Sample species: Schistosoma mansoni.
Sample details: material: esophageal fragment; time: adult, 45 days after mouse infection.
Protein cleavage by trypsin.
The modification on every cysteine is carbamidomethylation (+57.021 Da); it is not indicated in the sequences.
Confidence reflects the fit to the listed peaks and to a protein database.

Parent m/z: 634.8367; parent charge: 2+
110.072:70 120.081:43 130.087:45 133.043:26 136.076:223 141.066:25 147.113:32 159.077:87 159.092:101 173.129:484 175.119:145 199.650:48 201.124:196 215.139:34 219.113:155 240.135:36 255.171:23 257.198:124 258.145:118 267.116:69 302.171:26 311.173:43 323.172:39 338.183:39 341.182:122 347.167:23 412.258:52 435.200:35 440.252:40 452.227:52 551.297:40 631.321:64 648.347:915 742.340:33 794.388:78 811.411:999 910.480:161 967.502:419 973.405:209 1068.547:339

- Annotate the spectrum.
  y1 +R 175.12
y2 +Y 338.18
y3 +N 452.23
y4 +V 551.30
y5 +P 648.35
y6 +Y 811.41
y7 +V 910.48
y8 +G 967.50
y9 +T 1068.55
b2 +SL 201.12
b3 +T 302.17
y3-NH3 435.20
y5-NH3 631.32
y6-NH3 794.39
b4-H2O 341.18
b5-H2O 440.25
a2 173.13
internal TG-H2O 141.07
internal TG 159.08
internal LT 215.14
internal TGV-H2O 240.14
internal TGV 258.15
internal PVN 311.17
imm. Y 136.08

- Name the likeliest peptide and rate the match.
    SLTGVYPVNYR: secure, 99%

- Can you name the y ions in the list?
  y1, y2, y3, y4, y5, y6, y7, y8 and y9.

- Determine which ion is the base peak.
  m/z 811.411: y6, the last 6 residues (YPVNYR), charge 1+.

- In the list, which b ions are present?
  b2 and b3.

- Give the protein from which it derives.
  Calpain (P27730), residues 316 to 326; it is shared, with other genes numbering 1.